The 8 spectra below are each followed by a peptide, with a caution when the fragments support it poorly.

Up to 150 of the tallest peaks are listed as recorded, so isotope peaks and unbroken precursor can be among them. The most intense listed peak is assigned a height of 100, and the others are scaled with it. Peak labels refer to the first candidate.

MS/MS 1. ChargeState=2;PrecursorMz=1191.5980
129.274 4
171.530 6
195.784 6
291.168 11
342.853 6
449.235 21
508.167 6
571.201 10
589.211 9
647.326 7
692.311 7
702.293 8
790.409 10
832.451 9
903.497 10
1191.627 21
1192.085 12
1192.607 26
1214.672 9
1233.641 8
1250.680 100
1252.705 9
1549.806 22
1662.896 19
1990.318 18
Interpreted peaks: {"291.168": "y3 +GSK", "449.235": "y5 +GT", "790.409": "y8 +NNL", "903.497": "y9 +L", "1250.680": "y12 +PHI", "1549.806": "y15 +NNA", "1662.896": "y16 +L", "1233.641": "y12-NH3", "589.211": "b6-H2O", "702.293": "b7-H2O"}
Interpretation: SDDSTTLLNNAPHILNNLGTGSK - strong
Monoisotopic mass: 2381.1823 Da
Mass error: -0.3 ppm
Species: Trichoplusia ni
Measured neutral mass: 2381.181 Da

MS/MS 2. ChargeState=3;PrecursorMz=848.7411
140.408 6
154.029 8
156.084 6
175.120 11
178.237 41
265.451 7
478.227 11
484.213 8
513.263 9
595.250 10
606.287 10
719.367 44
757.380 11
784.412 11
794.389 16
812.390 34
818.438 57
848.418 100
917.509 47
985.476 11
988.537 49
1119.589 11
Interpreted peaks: {"175.120": "y1 +R", "478.227": "y4 +STD", "606.287": "y5 +Q", "719.367": "y6 +L", "818.438": "y7 +V", "917.509": "y8 +V", "988.537": "y9 +A", "1119.589": "y10 +M", "484.213": "b5", "812.390": "b8 +QSL", "595.250": "b6-NH3", "794.389": "b8-H2O"}
Interpretation: QPGSNQSLPSNNSNMAVVLQSTDR - strong
Monoisotopic mass: 2543.2034 Da
Mass error: -0.8 ppm
Species: Trichoplusia ni
Measured neutral mass: 2543.201 Da

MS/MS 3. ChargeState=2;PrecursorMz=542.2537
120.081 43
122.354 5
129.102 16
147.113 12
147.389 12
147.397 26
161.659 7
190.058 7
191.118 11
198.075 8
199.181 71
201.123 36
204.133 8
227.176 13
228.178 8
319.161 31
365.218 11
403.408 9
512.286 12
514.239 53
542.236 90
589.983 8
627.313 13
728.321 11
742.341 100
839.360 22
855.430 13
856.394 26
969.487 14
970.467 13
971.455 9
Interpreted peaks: {"147.113": "y1 +K", "365.218": "y3 +FA", "512.286": "y4 +F", "627.313": "y5 +D", "742.341": "y6 +D", "855.430": "y7 +L", "970.467": "y8 +D", "129.102": "y1-H2O", "201.123": "y2-NH3", "120.081": "F immonium"}
Interpretation: (ac)-ADLDDFFAK - very strong
Monoisotopic mass: 1082.4920 Da
Mass error: +0.7 ppm
Measured neutral mass: 1082.493 Da

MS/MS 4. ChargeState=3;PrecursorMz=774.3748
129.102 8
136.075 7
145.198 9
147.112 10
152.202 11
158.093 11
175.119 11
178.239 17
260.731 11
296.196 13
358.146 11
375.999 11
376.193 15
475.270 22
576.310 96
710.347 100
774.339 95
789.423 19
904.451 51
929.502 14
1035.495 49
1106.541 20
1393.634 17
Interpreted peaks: {"175.119": "y1 +R", "376.193": "y3 +SN", "475.270": "y4 +V", "576.310": "y5 +T", "789.423": "y7 +NV", "904.451": "y8 +D", "1035.495": "y9 +M", "929.502": "b9", "158.093": "y1-NH3", "296.196": "b3-H2O", "358.146": "internal EPM"}
Interpretation: LSILTNTGEPMEMDNVTVSNR - strong
Monoisotopic mass: 2320.1039 Da
Mass error: -0.6 ppm
Species: Trichoplusia ni
Measured neutral mass: 2320.103 Da

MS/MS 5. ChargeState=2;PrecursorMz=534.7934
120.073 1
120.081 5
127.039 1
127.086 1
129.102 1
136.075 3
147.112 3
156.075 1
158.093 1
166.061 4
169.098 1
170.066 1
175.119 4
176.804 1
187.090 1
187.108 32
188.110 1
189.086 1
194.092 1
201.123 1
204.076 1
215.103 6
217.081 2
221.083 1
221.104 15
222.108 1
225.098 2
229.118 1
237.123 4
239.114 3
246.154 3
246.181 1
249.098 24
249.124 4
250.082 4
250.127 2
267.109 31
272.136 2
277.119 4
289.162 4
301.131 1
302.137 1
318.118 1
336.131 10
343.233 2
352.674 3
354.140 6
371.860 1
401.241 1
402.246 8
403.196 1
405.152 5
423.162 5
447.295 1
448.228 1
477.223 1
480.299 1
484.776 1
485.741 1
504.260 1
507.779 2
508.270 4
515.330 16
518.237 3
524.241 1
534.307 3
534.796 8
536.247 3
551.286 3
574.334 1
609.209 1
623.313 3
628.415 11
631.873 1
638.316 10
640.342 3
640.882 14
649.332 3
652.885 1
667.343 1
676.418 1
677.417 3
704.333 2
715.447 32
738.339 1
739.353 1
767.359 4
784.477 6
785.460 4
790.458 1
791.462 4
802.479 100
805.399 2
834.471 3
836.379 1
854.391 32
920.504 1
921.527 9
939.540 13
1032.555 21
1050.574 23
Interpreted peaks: {"175.119": "y1 +R", "289.162": "y2 +N", "402.246": "y3 +L", "515.330": "y4 +L", "628.415": "y5 +L", "715.447": "y6 +S", "802.479": "y7 +S", "939.540": "y8 +H", "267.109": "b2 +EH", "354.140": "b3 +S", "667.343": "b6 +SLL", "158.093": "y1-NH3", "272.136": "y2-NH3", "921.527": "y8-H2O", "249.098": "b2-H2O", "336.131": "b3-H2O", "423.162": "b4-H2O", "649.332": "b6-H2O", "239.114": "a2", "534.796": "precursor^2", "201.123": "internal SL", "225.098": "internal HS", "401.241": "internal SSLL"}
Interpretation: EHSSLLLNR - very strong
Monoisotopic mass: 1067.5724 Da
Mass error: -0.1 ppm
Species: Trichoplusia ni
Measured neutral mass: 1067.572 Da

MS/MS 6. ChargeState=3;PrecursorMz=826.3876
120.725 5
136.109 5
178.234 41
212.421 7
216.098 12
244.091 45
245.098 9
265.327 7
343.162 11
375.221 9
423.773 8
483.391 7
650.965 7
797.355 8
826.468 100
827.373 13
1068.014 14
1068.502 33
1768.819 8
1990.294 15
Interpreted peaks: {"375.221": "y3 +LDK", "1068.014": "y19^2", "244.091": "b2 +NE", "343.162": "b3 +V", "216.098": "a2"}
Interpretation: NEVPTQNM(ox)AENKDDSTQALLDK - weak
Measured neutral mass: 2476.141 Da

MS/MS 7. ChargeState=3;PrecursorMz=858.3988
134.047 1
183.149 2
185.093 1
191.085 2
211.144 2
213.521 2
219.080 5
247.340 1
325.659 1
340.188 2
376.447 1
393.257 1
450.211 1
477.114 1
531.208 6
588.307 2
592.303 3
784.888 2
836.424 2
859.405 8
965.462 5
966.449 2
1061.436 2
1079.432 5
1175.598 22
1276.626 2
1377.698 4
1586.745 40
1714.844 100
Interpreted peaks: {"592.303": "y5", "836.424": "y7 +ML", "965.462": "y8 +E", "1175.598": "y10 +PI", "588.307": "y10^2", "1276.626": "y11 +T", "1377.698": "y12 +T", "219.080": "b2 +M(ox)A", "1079.432": "b10-H2O", "191.085": "a2", "340.188": "internal PIE"}
Interpretation: M(ox)ATTETEDTTVTTPIEMLETTNK - strong
Monoisotopic mass: 2572.1772 Da
Mass error: -1.0 ppm
Species: Trichoplusia ni
Measured neutral mass: 2572.175 Da

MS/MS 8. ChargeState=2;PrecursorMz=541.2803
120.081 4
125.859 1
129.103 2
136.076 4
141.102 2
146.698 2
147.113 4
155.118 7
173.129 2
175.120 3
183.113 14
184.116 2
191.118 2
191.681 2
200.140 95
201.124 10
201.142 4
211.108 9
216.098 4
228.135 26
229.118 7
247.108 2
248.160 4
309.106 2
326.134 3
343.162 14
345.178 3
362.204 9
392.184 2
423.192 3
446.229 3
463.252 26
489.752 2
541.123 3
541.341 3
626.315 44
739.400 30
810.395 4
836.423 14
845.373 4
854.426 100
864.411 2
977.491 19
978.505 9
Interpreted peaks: {"147.113": "y1 +K", "248.160": "y2 +T", "362.204": "y3 +N", "463.252": "y4 +T", "626.315": "y5 +Y", "739.400": "y6 +I", "854.426": "y7 +D", "228.135": "b2 +NL", "343.162": "b3 +D", "129.103": "y1-H2O", "345.178": "y3-NH3", "446.229": "y4-NH3", "836.423": "y7-H2O", "211.108": "b2-NH3", "326.134": "b3-NH3", "200.140": "a2", "201.124": "internal LD-CO", "216.098": "internal TN", "229.118": "internal LD", "392.184": "internal DIY", "136.076": "Y immonium", "201.142": "a2+i"}
Interpretation: NLDIYTNTK - very strong
Monoisotopic mass: 1080.5451 Da
Mass error: +0.8 ppm
Species: Trichoplusia ni
Measured neutral mass: 1080.546 Da

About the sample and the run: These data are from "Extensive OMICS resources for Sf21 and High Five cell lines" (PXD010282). The study's record names Spodoptera frugiperda and Trichoplusia ni. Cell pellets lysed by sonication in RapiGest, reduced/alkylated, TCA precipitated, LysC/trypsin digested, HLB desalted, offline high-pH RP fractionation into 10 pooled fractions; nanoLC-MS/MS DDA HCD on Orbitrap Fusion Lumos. Protein cleavage by trypsin. The peak lists were processed by MaxQuant, which moves fragments of known charge to their 1+ m/z.